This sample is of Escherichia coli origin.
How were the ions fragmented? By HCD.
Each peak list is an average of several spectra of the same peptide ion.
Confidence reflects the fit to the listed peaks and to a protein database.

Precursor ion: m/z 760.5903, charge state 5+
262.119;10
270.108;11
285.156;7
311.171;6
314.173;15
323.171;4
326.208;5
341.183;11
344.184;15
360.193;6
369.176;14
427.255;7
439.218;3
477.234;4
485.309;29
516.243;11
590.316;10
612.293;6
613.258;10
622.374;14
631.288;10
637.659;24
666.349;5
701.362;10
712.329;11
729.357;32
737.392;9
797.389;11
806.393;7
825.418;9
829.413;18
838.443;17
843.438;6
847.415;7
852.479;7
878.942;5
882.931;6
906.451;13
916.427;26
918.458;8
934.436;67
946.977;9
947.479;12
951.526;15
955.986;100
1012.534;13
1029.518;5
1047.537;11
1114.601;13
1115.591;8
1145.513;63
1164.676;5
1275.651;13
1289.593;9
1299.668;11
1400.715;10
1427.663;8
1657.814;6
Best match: LAEIYSEAGLPDGVFNVLPGVGAETGQYLTDHPGIAK
Confidence: confident
Calculated monoisotopic mass: 3797.9152 Da
Bond coverage: 17 of 36
Residues whose order the peaks leave open: L1-E3, S6-E7, A8-L10, P11-V17, P19-G20, G22-E24, G26-Q27, P33-K37
Peak annotations: 955.986 is y19(2+), 485.309 is y5, 637.659 is y19(3+), 829.413 is y16(2+), 838.443 is y8, 951.526 is y9, 314.173 is b3, 622.374 is y6, 369.176 is internal PDGV, 1012.534 is y20(2+), 1114.601 is y10, 947.479 is y19-NH3(2+), 516.243 is internal PDGVF, 1299.668 is y12, 270.108 is internal PDG, 1047.537 is b10, 262.119 is internal FN, 590.316 is b5, 1400.715 is y13, 946.977 is y19-H2O(2+), 737.392 is y7, 1115.591 is y10 isotope, 427.255 is b4, 806.393 is b7, 285.156 is internal GVGA, 311.171 is internal PGVG, 360.193 is y7-H2O(2+), 1657.814 is y16, 878.942 is y17(2+), 1029.518 is b10-H2O, 477.234 is internal AEIY